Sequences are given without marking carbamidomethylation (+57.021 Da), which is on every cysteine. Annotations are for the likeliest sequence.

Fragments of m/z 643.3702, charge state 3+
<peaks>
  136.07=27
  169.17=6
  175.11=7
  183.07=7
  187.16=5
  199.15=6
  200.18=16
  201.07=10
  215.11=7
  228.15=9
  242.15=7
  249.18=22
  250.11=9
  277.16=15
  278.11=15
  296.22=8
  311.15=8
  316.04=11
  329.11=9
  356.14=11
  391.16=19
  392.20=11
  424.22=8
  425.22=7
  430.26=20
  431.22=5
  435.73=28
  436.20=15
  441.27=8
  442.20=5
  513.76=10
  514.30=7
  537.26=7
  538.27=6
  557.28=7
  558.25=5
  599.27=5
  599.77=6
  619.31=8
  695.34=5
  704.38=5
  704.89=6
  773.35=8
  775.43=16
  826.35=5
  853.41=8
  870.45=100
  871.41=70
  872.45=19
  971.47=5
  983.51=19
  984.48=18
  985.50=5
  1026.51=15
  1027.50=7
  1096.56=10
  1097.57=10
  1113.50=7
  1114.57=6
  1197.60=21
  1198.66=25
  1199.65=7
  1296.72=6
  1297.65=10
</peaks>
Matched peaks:
y(8) 870.45
y(8) isotope 871.41
y(8)^2 435.73
imm Y 136.07
a(2) 249.18
y(11) 1197.60
y(4) 430.26
y(9) 983.51
b(3) 391.16
b(2) 277.16
y(10) 1096.56
y(8)-17 853.41
y(7) 773.35
y(1) 175.11
y(2)-17 215.11
y(12) 1296.72
y(4) isotope 431.22
y(11)^2 599.27
y(15)^2 826.35
Putative IDs:
* IYNLQVTIIPTNKPTGR [99%]
Molecular formula: C87H146N24O25
Calculated mass: 1927.0891 Da
Precursor mass error: -0.2 ppm
Share of listed intensity explained: 49%
Backbone bonds with an ion: 10 of 16
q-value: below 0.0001
From protein: Protein translocase subunit SecA (secA, Q10VW7)
Residues: 389-405
Neutral mass: 1927.089 Da
Order not fixed by the main ion series: I1-Y2, L4-Q5, T11-K13, P14-G16

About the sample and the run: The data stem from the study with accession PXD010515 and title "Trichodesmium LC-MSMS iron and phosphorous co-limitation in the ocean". Organism(s): Trichodesmium erythraeum IMS101. Digestion of the proteins employed trypsin. The spectra were recorded on Orbitrap Fusion. Fragments were measured at unit resolution, so match them within 0.5 m/z.